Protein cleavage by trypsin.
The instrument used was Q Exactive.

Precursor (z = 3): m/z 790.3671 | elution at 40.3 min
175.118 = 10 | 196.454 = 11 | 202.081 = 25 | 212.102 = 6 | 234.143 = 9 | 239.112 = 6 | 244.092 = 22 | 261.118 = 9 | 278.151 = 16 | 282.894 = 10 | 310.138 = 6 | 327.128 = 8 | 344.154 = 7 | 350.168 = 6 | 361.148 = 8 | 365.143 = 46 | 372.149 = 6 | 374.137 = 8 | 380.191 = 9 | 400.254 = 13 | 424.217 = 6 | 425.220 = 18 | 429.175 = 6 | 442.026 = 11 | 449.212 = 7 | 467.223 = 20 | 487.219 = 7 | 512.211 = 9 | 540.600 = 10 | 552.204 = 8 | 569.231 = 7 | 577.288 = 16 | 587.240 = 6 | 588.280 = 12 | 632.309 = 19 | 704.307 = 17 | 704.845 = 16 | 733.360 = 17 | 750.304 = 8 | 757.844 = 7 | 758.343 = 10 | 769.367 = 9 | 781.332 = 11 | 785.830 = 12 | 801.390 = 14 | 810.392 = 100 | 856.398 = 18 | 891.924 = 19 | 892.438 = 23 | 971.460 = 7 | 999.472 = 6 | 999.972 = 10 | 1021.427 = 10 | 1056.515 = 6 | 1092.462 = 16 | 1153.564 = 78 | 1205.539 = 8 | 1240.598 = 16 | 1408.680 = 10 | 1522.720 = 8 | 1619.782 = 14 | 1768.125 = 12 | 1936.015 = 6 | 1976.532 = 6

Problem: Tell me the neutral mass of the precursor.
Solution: The m/z less the proton mass (1.00728), all multiplied by 3, is 2368.079 Da.

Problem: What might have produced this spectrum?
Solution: DQQGSAYPGGPASPSLSHGNSQAR [99%]

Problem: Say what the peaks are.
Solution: 175.118 -> y1; 202.081 -> int. NS; 212.102 -> int. PGG; 244.092 -> b2; 344.154 -> a3; 372.149 -> b3; 380.191 -> int. PGGPA; 429.175 -> b4; 467.223 -> int. PGGPAS; 569.231 -> b6-H2O; 577.288 -> y11++; 587.240 -> b6; 632.309 -> y6; 704.845 -> y14++; 733.360 -> y15++; 750.304 -> b7; 769.367 -> y7; 801.390 -> y17-H2O++; 810.392 -> y17++; 856.398 -> y8; 891.924 -> y18++; 999.472 -> y21++; 999.972 -> y21++ isotope; 1056.515 -> y10; 1153.564 -> y11; 1240.598 -> y12; 1408.680 -> y14; 1522.720 -> y16; 1619.782 -> y17

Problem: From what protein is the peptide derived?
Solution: non-specific serine/threonine protein kinase (MARK2, A0A671TRA7), residues 628 to 651.

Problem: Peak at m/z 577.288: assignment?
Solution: m/z 577.288 is identified as y11++, representing the last 11 residues (PSLSHGNSQAR), charge 2+.

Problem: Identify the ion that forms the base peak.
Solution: The peak at m/z 810.392 is assigned to y17++, which represents the last 17 residues (PGGPASPSLSHGNSQAR), charge 2+.